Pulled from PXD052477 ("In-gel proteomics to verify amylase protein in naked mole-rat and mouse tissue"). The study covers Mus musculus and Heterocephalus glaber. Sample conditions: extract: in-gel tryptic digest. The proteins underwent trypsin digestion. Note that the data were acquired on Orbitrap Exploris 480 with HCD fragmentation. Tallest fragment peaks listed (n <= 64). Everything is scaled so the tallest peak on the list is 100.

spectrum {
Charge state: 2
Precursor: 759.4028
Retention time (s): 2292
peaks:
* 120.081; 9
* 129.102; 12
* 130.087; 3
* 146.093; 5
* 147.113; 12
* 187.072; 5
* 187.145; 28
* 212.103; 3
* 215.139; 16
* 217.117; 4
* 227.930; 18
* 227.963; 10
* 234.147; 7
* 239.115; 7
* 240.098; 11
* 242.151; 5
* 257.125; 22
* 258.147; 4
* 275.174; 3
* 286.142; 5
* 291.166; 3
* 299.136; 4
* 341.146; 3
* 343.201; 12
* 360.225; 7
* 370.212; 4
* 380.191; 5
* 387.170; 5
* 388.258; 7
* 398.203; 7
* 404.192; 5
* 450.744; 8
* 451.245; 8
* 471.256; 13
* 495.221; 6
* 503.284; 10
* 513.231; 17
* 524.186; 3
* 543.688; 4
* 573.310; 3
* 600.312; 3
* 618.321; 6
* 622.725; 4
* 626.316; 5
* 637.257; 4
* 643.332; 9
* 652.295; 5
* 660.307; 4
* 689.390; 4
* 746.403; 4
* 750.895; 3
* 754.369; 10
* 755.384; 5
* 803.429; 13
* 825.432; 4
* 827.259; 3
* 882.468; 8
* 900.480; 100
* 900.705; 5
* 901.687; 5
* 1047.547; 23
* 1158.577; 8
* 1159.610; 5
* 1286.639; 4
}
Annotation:
mz,ion
147.113,y1
275.174,y2
388.258,y3
503.284,y4
689.390,y6
746.403,y7
803.429,y8
900.480,y9
450.744,y9(2+)
1047.547,y10
215.139,b2
343.201,b3
471.256,b4
618.321,b5
129.102,y1-H2O
130.087,y1-NH3
258.147,y2-NH3
882.468,y9-H2O
1158.577,y11-NH3
1286.639,y12-NH3
643.332,y12-H2O(2+)
600.312,b5-H2O
755.384,b7-NH3
187.145,a2
750.895,precursor-NH3(2+)
212.103,int. PGG
242.151,int. LQ
257.125,int. QQ
299.136,int. PGGS
370.212,int. LQQ
398.203,int. PGGSV
404.192,int. QQF
513.231,int. PGGSVD
120.081,imm. F
451.245,y9(2+) M+1
Proposed sequence: TLQQFPGGSVDLQK
Confidence: 99%
Formula: C67H108N18O22; Calculated mass: 1516.7886 Da; Mass error: +1.6 ppm; Intensity explained: 71%; Bonds covered: 11 of 13; Observed mass: 1516.791 Da; Residues whose order the peaks leave open: T1-L2, S9-V10